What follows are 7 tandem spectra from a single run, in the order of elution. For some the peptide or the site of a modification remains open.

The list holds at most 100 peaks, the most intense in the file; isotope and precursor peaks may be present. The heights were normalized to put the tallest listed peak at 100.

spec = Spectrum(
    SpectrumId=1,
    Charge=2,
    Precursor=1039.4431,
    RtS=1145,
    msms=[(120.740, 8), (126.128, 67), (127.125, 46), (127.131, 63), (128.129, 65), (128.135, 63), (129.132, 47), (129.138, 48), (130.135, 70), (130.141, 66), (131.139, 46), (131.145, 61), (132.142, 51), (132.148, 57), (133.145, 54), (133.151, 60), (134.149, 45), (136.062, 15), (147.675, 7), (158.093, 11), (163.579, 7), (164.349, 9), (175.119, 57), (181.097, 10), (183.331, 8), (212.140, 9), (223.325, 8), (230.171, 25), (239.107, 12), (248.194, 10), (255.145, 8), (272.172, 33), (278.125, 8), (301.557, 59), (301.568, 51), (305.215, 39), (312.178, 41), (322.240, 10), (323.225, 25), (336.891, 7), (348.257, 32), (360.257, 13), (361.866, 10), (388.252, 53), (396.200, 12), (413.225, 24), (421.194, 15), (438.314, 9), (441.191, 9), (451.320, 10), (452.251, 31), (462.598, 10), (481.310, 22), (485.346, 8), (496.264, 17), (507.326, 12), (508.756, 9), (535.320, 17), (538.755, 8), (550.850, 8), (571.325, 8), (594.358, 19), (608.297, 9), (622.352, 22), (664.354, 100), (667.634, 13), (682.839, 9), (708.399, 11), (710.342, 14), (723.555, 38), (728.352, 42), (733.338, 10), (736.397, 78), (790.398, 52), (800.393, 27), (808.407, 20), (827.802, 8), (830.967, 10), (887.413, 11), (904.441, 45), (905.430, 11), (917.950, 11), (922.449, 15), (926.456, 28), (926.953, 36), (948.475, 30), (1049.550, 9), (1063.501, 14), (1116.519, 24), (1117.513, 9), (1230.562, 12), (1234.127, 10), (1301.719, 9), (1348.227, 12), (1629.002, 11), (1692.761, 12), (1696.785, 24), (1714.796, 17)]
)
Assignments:
  175.119 y1+
  312.178 y2+
  413.225 y3+
  728.352 y6+
  452.251 b1+
  800.393 b4+
  158.093 y1-NH3+
  396.200 y3-NH3+
  496.264 y4-CH4SO+
  664.354 y6-CH4SO+
  710.342 y6-H2O+
  535.320 b2-CH4SO+
  622.352 b3-CH4SO+
  736.397 b4-CH4SO+
  948.475 b6-CH4SO+
  571.325 a2+
  305.215 intact tag
  126.128 reporter ion
  127.125 reporter ion
  127.131 reporter ion
  128.129 reporter ion
  128.135 reporter ion
  129.132 reporter ion
  129.138 reporter ion
  130.135 reporter ion
  130.141 reporter ion
  131.139 reporter ion
  131.145 reporter ion
  132.142 reporter ion
  132.148 reporter ion
  133.145 reporter ion
  133.151 reporter ion
  134.149 reporter ion
ID: (tmtpro)-M(ox)FSNPDNGS(ph)PAM(ox)THR
Conf.: fairly high, 90%
Also possible: none
Chemical formula: C76[13C]7H130N23[15N]2O31PS2
Source protein: Electrogenic sodium bicarbonate cotransporter 1 (Slc4a4, O88343)
Precursor neutral mass: 2076.872 Da
Stretches of unproven order: F2-N4, P5-S9, P10-M12

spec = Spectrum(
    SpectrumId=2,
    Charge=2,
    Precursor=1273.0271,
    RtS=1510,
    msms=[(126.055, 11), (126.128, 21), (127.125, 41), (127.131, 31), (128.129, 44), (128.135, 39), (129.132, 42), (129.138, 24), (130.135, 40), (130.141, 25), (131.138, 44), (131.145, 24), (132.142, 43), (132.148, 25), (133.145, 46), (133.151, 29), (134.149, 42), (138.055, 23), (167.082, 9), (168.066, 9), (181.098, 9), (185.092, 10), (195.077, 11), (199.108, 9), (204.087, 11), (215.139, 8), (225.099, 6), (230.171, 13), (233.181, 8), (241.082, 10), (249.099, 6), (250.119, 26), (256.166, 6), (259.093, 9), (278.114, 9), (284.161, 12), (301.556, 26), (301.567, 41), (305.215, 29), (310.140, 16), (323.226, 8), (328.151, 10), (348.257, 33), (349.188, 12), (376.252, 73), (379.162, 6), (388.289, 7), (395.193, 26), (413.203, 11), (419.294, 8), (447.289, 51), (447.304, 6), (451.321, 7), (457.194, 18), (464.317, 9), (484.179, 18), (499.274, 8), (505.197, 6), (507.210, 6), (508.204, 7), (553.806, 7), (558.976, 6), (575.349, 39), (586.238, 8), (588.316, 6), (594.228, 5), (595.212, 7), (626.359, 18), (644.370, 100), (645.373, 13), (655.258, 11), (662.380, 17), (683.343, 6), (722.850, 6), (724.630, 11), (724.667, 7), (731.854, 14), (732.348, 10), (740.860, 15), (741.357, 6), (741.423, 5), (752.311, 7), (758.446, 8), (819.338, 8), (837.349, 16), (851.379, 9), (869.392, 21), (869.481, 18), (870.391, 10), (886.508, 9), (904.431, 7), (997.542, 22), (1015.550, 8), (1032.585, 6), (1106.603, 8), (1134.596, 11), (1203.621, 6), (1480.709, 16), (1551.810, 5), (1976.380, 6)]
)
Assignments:
  215.139 y2+
  376.252 b1+
  447.289 b2+
  575.349 b3+
  662.380 b4+
  1015.550 b7+
  284.161 y3-H3PO4+
  413.203 y4-H3PO4+
  869.392 y8-H3PO4+
  644.370 b4-H2O+
  741.423 b5-H2O+
  869.481 b6-H2O+
  997.542 b7-H2O+
  1134.596 b8-H2O+
  683.343 b11-H3PO4++
  1480.709 b12-H3PO4+
  740.860 b12-H3PO4++
  904.431 b15-H3PO4++
  348.257 a1+
  419.294 a2+
  310.140 internal PTE-H2O
  328.151 internal PTE
  457.194 internal PTEE
  586.238 internal PTEEE
  305.215 intact tag
  126.128 reporter ion
  127.125 reporter ion
  127.131 reporter ion
  128.129 reporter ion
  128.135 reporter ion
  129.132 reporter ion
  129.138 reporter ion
  130.135 reporter ion
  130.141 reporter ion
  131.138 reporter ion
  131.145 reporter ion
  132.142 reporter ion
  132.148 reporter ion
  133.145 reporter ion
  133.151 reporter ion
  134.149 reporter ion
  645.373 b4-H2O+ isotope
  741.357 b12-H3PO4++ isotope
  870.391 y8-H3PO4+ isotope
ID: (tmtpro)-AAQSPQQHS(ph)SGDPTEEES(ph)PV
Conf.: medium, 65%
Also possible: (tmtpro)-AAQSPQQHSS(ph)GDPTEEES(ph)PV (very low, 30%)
Positional isomers that this scan does not fully resolve.
Source protein: Monocarboxylate transporter 1 (Slc16a1, P53986)
Precursor neutral mass: 2544.040 Da

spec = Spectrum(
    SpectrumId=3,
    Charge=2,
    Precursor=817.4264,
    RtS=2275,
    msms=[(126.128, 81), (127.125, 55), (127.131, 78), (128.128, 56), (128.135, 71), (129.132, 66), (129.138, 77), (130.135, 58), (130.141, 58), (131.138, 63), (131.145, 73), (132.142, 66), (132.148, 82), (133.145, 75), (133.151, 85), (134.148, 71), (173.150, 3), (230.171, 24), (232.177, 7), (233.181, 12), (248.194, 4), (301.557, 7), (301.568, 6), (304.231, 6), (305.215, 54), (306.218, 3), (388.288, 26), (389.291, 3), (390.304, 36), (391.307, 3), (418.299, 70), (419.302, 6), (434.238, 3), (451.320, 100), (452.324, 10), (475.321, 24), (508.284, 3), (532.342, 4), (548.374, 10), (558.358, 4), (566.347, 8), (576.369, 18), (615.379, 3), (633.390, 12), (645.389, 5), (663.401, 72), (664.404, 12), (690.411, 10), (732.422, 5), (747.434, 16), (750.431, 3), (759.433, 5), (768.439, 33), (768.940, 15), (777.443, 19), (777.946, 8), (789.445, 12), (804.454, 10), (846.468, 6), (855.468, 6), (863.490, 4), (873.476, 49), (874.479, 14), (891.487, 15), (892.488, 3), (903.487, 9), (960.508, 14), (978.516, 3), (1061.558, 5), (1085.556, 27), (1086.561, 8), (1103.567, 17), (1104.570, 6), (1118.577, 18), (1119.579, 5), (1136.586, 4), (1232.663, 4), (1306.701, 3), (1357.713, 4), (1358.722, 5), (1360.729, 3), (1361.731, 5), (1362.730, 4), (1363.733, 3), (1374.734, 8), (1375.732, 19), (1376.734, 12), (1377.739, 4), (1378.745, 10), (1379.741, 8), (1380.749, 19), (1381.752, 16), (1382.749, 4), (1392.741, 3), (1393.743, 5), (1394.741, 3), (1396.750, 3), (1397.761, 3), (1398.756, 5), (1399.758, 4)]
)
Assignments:
  451.320 y1+
  566.347 y2+
  663.401 y3+
  418.299 b1+
  475.321 b2+
  576.369 b3+
  633.390 b4+
  690.411 b5+
  747.434 b6+
  804.454 b7+
  645.389 y3-H2O+
  732.422 y4-H3PO4+
  789.445 y5-H3PO4+
  846.468 y6-H3PO4+
  903.487 y7-H3PO4+
  960.508 y8-H3PO4+
  1061.558 y9-H3PO4+
  1118.577 y10-H3PO4+
  558.358 b3-H2O+
  615.379 b4-H2O+
  873.476 b8-H3PO4+
  1085.556 b10-H3PO4+
  390.304 a1+
  548.374 a3+
  768.439 prec-H3PO4++
  305.215 intact tag
  126.128 reporter ion
  127.125 reporter ion
  127.131 reporter ion
  128.128 reporter ion
  128.135 reporter ion
  129.132 reporter ion
  129.138 reporter ion
  130.135 reporter ion
  130.141 reporter ion
  131.138 reporter ion
  131.145 reporter ion
  132.142 reporter ion
  132.148 reporter ion
  133.145 reporter ion
  133.151 reporter ion
  134.148 reporter ion
  306.218 intact tag isotope
  391.307 a1+ isotope
  419.302 b1+ isotope
  452.324 y1+ isotope
  664.404 y3+ isotope
  768.940 prec-H3PO4++ isotope
  874.479 b8-H3PO4+ isotope
  1086.561 b10-H3PO4+ isotope
  1119.579 y10-H3PO4+ isotope
ID: (tmtpro)-LGTGGGGS(ph)PDK(tmtpro)
Conf.: high, 99%
Also possible: none
Chemical formula: C54[13C]14H115N14[15N]4O25P
Source protein: E3 ubiquitin-protein ligase CHIP (Stub1, Q9WUD1)
Precursor neutral mass: 1632.838 Da
Stretches of unproven order: none

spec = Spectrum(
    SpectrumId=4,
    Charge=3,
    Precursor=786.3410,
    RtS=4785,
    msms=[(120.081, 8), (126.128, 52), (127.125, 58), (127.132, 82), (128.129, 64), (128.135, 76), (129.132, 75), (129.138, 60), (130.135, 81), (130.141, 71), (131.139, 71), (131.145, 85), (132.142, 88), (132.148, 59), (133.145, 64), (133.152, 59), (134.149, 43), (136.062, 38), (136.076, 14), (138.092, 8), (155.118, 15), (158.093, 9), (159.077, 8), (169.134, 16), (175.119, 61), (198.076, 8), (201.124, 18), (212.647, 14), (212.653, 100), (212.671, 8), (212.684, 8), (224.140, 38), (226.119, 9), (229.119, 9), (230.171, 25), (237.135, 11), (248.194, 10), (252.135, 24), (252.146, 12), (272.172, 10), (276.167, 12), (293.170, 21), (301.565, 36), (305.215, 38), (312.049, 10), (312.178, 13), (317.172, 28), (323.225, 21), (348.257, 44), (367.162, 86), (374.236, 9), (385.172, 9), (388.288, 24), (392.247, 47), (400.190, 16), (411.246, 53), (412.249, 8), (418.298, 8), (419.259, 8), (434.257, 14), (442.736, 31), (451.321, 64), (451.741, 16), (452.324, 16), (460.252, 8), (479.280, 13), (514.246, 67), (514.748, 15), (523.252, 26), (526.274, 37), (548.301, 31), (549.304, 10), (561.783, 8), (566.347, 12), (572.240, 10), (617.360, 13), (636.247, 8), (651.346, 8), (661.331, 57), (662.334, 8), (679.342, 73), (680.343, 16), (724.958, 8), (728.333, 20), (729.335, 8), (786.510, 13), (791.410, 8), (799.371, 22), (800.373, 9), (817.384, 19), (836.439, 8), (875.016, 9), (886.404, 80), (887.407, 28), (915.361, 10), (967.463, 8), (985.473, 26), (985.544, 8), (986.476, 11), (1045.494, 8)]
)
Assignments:
  175.119 y1+
  312.178 y2+
  411.246 y3+
  526.274 y4+
  728.333 y6+
  799.371 y7+
  400.190 y7++
  886.404 y8+
  985.473 y9+
  392.247 b1+
  479.280 b2+
  158.093 y1-NH3+
  967.463 y9-H2O+
  548.301 b3-H3PO4+
  679.342 b4-H3PO4+
  305.215 intact tag
  126.128 reporter ion
  127.125 reporter ion
  127.132 reporter ion
  128.129 reporter ion
  128.135 reporter ion
  129.132 reporter ion
  129.138 reporter ion
  130.135 reporter ion
  130.141 reporter ion
  131.139 reporter ion
  131.145 reporter ion
  132.142 reporter ion
  132.148 reporter ion
  133.145 reporter ion
  133.152 reporter ion
  134.149 reporter ion
  412.249 y3+ isotope
  549.304 b3-H3PO4+ isotope
  680.343 b4-H3PO4+ isotope
  729.335 y6+ isotope
  800.373 y7+ isotope
  887.407 y8+ isotope
  986.476 y9+ isotope
ID: (tmtpro)-SSS(ph)MSS(ph)IDLVSASDDVHR
Conf.: low, 55%
Also possible: (tmtpro)-SSS(ph)MS(ph)SIDLVSASDDVHR (very low, 30%); (tmtpro)-SSSMS(ph)S(ph)IDLVSASDDVHR (very low, 10%)
Positional isomers that this scan does not fully resolve.
Source protein: Ceramide transfer protein (Cert1, Q9EQG9)
Precursor neutral mass: 2356.001 Da

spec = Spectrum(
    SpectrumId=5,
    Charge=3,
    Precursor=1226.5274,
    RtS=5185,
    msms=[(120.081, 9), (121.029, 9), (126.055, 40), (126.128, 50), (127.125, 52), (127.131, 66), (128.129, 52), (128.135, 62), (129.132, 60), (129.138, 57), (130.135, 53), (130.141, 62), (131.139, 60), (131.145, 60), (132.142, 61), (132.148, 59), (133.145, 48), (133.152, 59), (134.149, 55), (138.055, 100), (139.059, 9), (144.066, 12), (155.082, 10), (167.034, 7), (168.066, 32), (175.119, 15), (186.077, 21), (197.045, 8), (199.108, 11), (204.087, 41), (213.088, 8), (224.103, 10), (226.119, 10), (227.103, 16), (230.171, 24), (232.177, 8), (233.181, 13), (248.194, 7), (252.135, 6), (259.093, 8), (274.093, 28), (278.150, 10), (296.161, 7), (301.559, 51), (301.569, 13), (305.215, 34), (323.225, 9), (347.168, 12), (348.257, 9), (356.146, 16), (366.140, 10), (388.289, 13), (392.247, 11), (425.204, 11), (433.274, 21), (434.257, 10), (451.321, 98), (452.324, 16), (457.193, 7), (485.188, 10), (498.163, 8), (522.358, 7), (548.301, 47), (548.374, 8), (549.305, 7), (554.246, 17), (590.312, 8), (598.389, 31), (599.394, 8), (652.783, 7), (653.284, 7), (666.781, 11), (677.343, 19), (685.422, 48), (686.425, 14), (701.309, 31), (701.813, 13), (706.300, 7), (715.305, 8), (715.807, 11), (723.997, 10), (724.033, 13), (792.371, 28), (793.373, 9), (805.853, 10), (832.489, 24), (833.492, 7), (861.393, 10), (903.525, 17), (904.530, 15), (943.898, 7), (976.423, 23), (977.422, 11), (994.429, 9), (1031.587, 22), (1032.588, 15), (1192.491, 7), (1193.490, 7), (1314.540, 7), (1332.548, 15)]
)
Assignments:
  451.321 y1+
  598.389 y2+
  685.422 y3+
  832.489 y4+
  903.525 y5+
  1031.587 y7+
  433.274 b1+
  548.301 b2+
  677.343 b3+
  792.371 b4+
  994.429 b6+
  861.393 b5-H2O+
  976.423 b6-H2O+
  1192.491 b8-H3PO4+
  252.135 internal GPP
  278.150 internal PPT-H2O
  296.161 internal PPT
  356.146 internal EEP
  425.204 internal PPTE
  457.193 internal PTEE
  485.188 internal EEPE
  554.246 internal PPTEE
  120.081 imm. F
  305.215 intact tag
  126.128 reporter ion
  127.125 reporter ion
  127.131 reporter ion
  128.129 reporter ion
  128.135 reporter ion
  129.132 reporter ion
  129.138 reporter ion
  130.135 reporter ion
  130.141 reporter ion
  131.139 reporter ion
  131.145 reporter ion
  132.142 reporter ion
  132.148 reporter ion
  133.145 reporter ion
  133.152 reporter ion
  134.149 reporter ion
  452.324 y1+ isotope
  549.305 b2+ isotope
  599.394 y2+ isotope
  686.425 y3+ isotope
  793.373 b4+ isotope
  833.492 y4+ isotope
  904.530 y5+ isotope
  977.422 b6-H2O+ isotope
  1032.588 y7+ isotope
  1193.490 b8-H3PO4+ isotope
ID: (tmtpro)-QDEDSDS(ph)EM(ox)GPPTEEPEEEDGAAFSFK(tmtpro)
Conf.: medium, 70%
Also possible: (tmtpro)-QDEDSDSEM(ox)GPPT(ph)EEPEEEDGAAFSFK(tmtpro) (very low, 15%); (tmtpro)-QDEDS(ph)DSEM(ox)GPPTEEPEEEDGAAFSFK(tmtpro) (very low, 10%)
Positional isomers that this scan does not fully resolve.
Source protein: Matrix-remodeling-associated protein 7 (Mxra7, Q9CZH7)
Precursor neutral mass: 3676.560 Da

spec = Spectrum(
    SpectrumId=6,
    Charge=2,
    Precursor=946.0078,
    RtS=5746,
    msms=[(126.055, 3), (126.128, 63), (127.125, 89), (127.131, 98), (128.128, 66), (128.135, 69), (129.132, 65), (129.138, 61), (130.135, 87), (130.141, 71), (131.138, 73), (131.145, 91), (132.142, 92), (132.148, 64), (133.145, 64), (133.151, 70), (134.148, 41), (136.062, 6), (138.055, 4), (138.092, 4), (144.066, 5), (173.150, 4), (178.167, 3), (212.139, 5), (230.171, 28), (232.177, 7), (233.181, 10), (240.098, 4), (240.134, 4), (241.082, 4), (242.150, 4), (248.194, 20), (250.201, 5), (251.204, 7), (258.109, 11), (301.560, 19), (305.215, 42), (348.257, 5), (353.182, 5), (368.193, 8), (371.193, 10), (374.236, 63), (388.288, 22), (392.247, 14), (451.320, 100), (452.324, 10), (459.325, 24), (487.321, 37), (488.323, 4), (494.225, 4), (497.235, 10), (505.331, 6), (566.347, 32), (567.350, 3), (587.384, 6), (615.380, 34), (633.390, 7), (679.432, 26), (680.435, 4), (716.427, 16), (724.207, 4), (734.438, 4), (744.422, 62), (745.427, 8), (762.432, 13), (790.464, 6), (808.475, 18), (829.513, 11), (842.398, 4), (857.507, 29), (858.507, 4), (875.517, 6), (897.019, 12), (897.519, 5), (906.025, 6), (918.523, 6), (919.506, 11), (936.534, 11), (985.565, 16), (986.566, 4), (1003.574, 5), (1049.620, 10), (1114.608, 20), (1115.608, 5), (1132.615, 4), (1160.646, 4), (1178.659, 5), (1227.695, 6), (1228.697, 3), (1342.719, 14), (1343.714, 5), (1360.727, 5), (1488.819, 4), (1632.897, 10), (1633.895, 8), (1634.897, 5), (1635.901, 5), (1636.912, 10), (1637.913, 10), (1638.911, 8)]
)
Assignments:
  451.320 y1+
  566.347 y2+
  679.432 y3+
  808.475 y4+
  936.534 y5+
  1049.620 y6+
  1178.659 y7+
  842.398 b4+
  790.464 y4-H2O+
  918.523 y5-H2O+
  919.506 y5-NH3+
  1160.646 y7-H2O+
  487.321 b2-H3PO4+
  615.380 b3-H3PO4+
  744.422 b4-H3PO4+
  857.507 b5-H3PO4+
  985.565 b6-H3PO4+
  1114.608 b7-H3PO4+
  1227.695 b8-H3PO4+
  1342.719 b9-H3PO4+
  897.019 prec-H3PO4++
  240.098 internal QE-H2O
  242.150 internal IQ
  258.109 internal QE
  353.182 internal IQE-H2O
  371.193 internal IQE
  305.215 intact tag
  126.128 reporter ion
  127.125 reporter ion
  127.131 reporter ion
  128.128 reporter ion
  128.135 reporter ion
  129.132 reporter ion
  129.138 reporter ion
  130.135 reporter ion
  130.141 reporter ion
  131.138 reporter ion
  131.145 reporter ion
  132.142 reporter ion
  132.148 reporter ion
  133.145 reporter ion
  133.151 reporter ion
  134.148 reporter ion
  452.324 y1+ isotope
  488.323 b2-H3PO4+ isotope
  567.350 y2+ isotope
  680.435 y3+ isotope
  745.427 b4-H3PO4+ isotope
  858.507 b5-H3PO4+ isotope
  897.519 prec-H3PO4++ isotope
  986.566 b6-H3PO4+ isotope
  1115.608 b7-H3PO4+ isotope
  1228.697 b8-H3PO4+ isotope
  1343.714 b9-H3PO4+ isotope
ID: (tmtpro)-S(ph)IQEIQELDK(tmtpro)
Conf.: high, 99%
Also possible: none
Chemical formula: C67[13C]14H138N15[15N]4O29P
Source protein: Rho GDP-dissociation inhibitor 1 (Arhgdia, Q99PT1)
Precursor neutral mass: 1890.001 Da
Stretches of unproven order: S1-Q3

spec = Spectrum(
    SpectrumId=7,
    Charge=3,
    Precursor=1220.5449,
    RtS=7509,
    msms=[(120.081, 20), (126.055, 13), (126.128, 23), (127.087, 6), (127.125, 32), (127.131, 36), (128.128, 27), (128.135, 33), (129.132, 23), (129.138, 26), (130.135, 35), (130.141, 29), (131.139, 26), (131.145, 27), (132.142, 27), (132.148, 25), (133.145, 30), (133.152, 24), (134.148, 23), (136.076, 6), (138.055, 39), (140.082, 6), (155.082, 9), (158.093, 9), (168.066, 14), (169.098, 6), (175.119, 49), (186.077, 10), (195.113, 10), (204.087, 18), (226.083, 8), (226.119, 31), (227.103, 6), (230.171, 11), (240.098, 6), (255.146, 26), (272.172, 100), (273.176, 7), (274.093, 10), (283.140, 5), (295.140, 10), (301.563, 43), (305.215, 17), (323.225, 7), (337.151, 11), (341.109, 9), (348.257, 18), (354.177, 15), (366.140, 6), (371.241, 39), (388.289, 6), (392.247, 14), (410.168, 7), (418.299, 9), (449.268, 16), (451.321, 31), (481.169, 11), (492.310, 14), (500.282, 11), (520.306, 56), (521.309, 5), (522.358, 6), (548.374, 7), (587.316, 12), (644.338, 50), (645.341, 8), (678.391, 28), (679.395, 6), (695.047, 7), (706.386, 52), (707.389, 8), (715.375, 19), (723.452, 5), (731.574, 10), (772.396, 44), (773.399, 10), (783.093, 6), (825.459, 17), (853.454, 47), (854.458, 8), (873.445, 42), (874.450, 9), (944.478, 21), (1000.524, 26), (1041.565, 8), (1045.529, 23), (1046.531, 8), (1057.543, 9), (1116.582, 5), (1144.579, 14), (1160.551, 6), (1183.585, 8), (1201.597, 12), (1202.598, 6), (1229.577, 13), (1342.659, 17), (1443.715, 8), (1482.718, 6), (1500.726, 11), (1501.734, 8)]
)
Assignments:
  175.119 y1+
  272.172 y2+
  371.241 y3+
  500.282 y4+
  587.316 y5+
  644.338 y6+
  715.375 y7+
  772.396 y8+
  873.445 y9+
  944.478 y10+
  1045.529 y11+
  1160.551 y12+
  392.247 b1+
  449.268 b2+
  520.306 b3+
  706.386 b4+
  853.454 b5+
  1000.524 b6+
  1057.543 b7+
  1144.579 b8+
  1201.597 b9+
  158.093 y1-NH3+
  255.146 y2-NH3+
  1229.577 y13-H3PO4+
  1342.659 y14-H3PO4+
  1443.715 y15-H3PO4+
  1500.726 y16-H3PO4+
  1183.585 b9-H2O+
  492.310 a3+
  678.391 a4+
  825.459 a5+
  1116.582 a8+
  127.087 internal GP-CO
  155.082 internal GP
  226.119 internal PQ
  283.140 internal GPQ
  354.177 internal PQQ
  120.081 imm. F
  305.215 intact tag
  126.128 reporter ion
  127.125 reporter ion
  127.131 reporter ion
  128.128 reporter ion
  128.135 reporter ion
  129.132 reporter ion
  129.138 reporter ion
  130.135 reporter ion
  130.141 reporter ion
  131.139 reporter ion
  131.145 reporter ion
  132.142 reporter ion
  132.148 reporter ion
  133.145 reporter ion
  133.152 reporter ion
  134.148 reporter ion
  273.176 y2+ isotope
  521.309 b3+ isotope
  645.341 y6+ isotope
  679.395 a4+ isotope
  707.389 b4+ isotope
  773.399 y8+ isotope
  854.458 b5+ isotope
  874.450 y9+ isotope
  1046.531 y11+ isotope
  1202.598 b9+ isotope
  1501.734 y16-H3PO4+ isotope
ID: (tmtpro)-SGAWFFGSGPQQPS(ph)QDGTLS(ph)DTATGAGSEVPR
Conf.: high, 98%
Also possible: none
Chemical formula: C145[13C]7H230N40[15N]2O59P2
Source protein: Regulating synaptic membrane exocytosis protein 1 (Rims1, Q99NE5)
Precursor neutral mass: 3658.613 Da
Stretches of unproven order: P10-S20

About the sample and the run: Species of origin: Mus musculus. Recorded for this sample: material: brain. Digested with trypsin. Instrument: Q Exactive HF (fragmentation by HCD).